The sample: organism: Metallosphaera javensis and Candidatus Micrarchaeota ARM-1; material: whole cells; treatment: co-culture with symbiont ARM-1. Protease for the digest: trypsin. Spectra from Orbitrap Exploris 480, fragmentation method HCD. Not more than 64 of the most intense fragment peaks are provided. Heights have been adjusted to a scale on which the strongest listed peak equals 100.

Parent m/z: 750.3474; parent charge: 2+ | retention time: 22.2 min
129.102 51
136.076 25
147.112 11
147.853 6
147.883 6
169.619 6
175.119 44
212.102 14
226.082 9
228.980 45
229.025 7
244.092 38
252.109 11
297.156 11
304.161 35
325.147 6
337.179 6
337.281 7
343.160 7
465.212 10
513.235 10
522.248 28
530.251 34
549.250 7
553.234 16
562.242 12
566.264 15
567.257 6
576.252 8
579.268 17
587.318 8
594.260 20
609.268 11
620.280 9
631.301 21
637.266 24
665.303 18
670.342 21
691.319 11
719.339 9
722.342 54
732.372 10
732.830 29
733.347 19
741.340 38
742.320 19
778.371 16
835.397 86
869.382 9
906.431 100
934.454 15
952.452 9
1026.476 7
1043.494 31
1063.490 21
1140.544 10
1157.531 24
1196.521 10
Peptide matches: unassigned
Precursor neutral mass: 1498.680 Da